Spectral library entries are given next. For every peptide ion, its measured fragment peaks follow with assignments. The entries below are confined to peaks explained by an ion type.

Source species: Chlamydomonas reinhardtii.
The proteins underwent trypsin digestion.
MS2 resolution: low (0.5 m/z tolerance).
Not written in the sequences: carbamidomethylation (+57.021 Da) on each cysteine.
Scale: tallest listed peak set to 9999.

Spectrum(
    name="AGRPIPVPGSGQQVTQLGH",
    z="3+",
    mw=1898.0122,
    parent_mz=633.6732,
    ions=[(213.19,304,"y2"),(326.19,592,"y3"),(346.36,541,"b7^2+"),(467.00,537,"b10^2+"),(495.37,811,"b5"),(527.83,311,"y10^2+"),(555.32,2218,"y5"),(559.49,998,"b12^2+"),(604.98,9999,"y12^2+"),(623.41,1784,"b13^2+"),(654.42,1229,"y6"),(655.44,329,"y6 isotope"),(673.06,4887,"b14^2+"),(691.47,6098,"b7"),(692.46,1936,"b7 isotope"),(703.02,676,"y14^2+"),(723.52,1030,"b15^2+"),(782.45,607,"y7"),(787.65,1915,"b16^2+"),(844.22,1819,"b17^2+"),(967.50,364,"y9"),(1208.67,357,"y12")]
)
Est. probability: 99%